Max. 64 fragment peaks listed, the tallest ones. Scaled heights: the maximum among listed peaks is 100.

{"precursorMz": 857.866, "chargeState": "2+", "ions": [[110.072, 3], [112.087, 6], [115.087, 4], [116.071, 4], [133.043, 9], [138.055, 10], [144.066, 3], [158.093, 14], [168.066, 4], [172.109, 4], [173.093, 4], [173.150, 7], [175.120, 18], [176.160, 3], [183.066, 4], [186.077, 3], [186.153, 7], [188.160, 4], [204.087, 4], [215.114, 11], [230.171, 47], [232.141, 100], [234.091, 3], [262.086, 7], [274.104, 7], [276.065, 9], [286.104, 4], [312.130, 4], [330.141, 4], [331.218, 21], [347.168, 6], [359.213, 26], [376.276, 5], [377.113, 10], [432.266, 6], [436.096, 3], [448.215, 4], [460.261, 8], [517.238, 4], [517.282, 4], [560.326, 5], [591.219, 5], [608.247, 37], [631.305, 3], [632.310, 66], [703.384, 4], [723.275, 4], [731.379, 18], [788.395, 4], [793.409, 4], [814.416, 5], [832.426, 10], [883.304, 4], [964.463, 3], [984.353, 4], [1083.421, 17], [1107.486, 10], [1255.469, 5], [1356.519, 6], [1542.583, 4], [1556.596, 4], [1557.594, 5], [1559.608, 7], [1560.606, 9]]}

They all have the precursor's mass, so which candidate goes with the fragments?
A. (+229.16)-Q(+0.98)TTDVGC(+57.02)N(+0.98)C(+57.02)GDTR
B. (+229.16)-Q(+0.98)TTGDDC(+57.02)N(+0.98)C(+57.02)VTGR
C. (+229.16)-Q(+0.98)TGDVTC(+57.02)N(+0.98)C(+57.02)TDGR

(+229.16)-Q(+0.98)TGDVTC(+57.02)N(+0.98)C(+57.02)TDGR, choice C. Totals of matched b and y ions: 11 for A, 7 for B and 18 for C.

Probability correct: 0.99
Fragment assignments: 112.087 is imm R-NH3; 133.043 is imm C(cam); 158.093 is y1-NH3; 175.120 is y1; 215.114 is y2-NH3; 230.171 is intact tag; 232.141 is y2; 234.091 is internal TC(+57.02)-CO; 262.086 is internal TC(+57.02); 274.104 is internal TGD; 276.065 is internal C(+57.02)N(+0.98); 330.141 is y3-NH3; 331.218 is a1; 347.168 is y3; 359.213 is b1; 377.113 is internal TC(+57.02)N(+0.98); 432.266 is a2; 436.096 is internal C(+57.02)N(+0.98)C(+57.02); 448.215 is y4; 460.261 is b2; 517.282 is b3; 591.219 is y5-NH3; 608.247 is y5; 632.310 is b4; 703.384 is a5; 723.275 is y6; 731.379 is b5; 814.416 is b6-H2O; 832.426 is b6; 883.304 is y7; 984.353 is y8; 1083.421 is y9; 1107.486 is b8; 1255.469 is y11; 1356.519 is y12